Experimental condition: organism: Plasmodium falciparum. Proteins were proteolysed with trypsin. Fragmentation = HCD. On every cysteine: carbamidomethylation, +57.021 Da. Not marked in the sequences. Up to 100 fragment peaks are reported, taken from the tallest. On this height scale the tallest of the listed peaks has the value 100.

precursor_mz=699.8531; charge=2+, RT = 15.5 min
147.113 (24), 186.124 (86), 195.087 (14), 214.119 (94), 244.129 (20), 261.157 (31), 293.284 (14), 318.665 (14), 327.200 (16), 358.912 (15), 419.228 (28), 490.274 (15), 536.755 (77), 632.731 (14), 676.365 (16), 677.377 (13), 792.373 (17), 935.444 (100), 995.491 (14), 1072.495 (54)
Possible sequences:
  NVIHGSDSVASANK - almost certain
Precursor mass error: +1.2 ppm | Matched intensity: 85% | Bonds covered: 7 of 13 | Order not fixed by the main ion series: N1-V2, G5-D7, S8-A10, S11-A12
Assignments: y10 935.444; b2 214.119; a2 186.124; y11^2 536.755; y11 1072.495; y2 261.157; y4 419.228; y1 147.113; y2-NH3 244.129; b8-H2O 792.373; b3 327.200; y7 676.365; HG internal 195.087